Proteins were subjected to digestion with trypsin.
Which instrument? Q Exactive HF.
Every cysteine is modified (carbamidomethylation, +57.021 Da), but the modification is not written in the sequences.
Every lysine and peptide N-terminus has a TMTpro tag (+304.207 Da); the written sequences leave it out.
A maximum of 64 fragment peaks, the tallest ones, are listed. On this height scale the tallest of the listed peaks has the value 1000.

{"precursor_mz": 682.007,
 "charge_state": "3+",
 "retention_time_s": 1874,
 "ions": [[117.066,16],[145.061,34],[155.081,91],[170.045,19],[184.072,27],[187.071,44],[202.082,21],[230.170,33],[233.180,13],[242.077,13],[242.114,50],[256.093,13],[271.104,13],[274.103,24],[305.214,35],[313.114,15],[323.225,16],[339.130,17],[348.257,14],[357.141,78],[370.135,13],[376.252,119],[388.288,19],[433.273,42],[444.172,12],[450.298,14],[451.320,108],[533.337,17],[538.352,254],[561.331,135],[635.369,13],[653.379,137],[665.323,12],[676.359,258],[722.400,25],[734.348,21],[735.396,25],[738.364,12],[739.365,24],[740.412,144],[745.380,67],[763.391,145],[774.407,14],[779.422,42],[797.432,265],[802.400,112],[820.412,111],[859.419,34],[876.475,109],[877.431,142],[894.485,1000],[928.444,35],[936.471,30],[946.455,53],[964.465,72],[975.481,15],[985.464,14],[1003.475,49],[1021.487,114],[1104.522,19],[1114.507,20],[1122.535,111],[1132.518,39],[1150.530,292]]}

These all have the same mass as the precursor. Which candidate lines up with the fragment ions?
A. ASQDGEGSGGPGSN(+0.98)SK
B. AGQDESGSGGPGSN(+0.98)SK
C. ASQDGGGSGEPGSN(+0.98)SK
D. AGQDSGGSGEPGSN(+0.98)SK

The answer is D. A count of matched b and y ions gives 9 for A, 11 for B, 13 for C and 16 for D.

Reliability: 99%
Identified fragments: internal-SG-CO 117.066, internal-SG 145.061, internal-PG 155.081, internal-SGG-H2O 184.072, internal-GE 187.071, internal-SGG 202.082, internal-PGS 242.114, internal-SGE-H2O 256.093, internal-SGE 274.103, intact tag 305.214, a1 348.257, internal-PGSN(+0.98) 357.141, b1 376.252, b2 433.273, internal-PGSN(+0.98)S 444.172, y1 451.320, a3 533.337, y2 538.352, b3 561.331, y3-H2O 635.369, y3 653.379, b4 676.359, y4-H2O 722.400, a5 735.396, y4 740.412, b5-H2O 745.380, b5 763.391, y5-H2O 779.422, y5 797.432, b6-H2O 802.400, b6 820.412, b7-H2O 859.419, y6-H2O 876.475, b7 877.431, y6 894.485, a8 936.471, b8-H2O 946.455, b8 964.465, b9-H2O 1003.475, b9 1021.487, a10 1122.535, b10-H2O 1132.518, b10 1150.530